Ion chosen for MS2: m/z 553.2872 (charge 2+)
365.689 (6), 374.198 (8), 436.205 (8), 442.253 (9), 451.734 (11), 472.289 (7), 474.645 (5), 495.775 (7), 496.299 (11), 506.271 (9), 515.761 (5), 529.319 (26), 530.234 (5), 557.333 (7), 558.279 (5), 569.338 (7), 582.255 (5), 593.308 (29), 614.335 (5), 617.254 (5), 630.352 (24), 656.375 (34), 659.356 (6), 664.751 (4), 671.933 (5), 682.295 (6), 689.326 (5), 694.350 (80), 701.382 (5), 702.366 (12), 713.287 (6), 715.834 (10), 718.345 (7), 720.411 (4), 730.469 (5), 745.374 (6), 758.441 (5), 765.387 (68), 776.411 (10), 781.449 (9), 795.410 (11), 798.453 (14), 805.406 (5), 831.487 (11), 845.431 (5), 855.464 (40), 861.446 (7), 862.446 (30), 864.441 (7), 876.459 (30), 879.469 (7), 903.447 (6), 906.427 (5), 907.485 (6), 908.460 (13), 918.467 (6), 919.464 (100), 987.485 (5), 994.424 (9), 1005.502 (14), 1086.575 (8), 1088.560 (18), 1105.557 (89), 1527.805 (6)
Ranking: {"SVGPATSLM[Oxidation]AR": 0.99}
PTMs: oxidation on M9
Formula: C45H80N14O16S
Calculated mass: 1104.5597 Da
Mass error: +0.1 ppm
Share of listed intensity explained: 51%
Protein match: Collagen alpha-1(VII) chain (COL7A1, Q02388)
Location: 402-412
Precursor neutral mass: 1104.560 Da
Peak annotations:
374.198 y(7)-H2O^2
506.271 y(4)
593.308 y(5)
630.352 y(6)-CH4SO
694.350 y(6)
765.387 y(7)
845.431 y(8)-NH3
855.464 y(9)-CH4SO
862.446 y(8)
919.464 y(9)
1105.557 precursor

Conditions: Organism: Homo sapiens. Experimental condition: material: esophageal biopsy. Protease: trypsin. Tandem mass spectra were obtained on timsTOF Pro 2.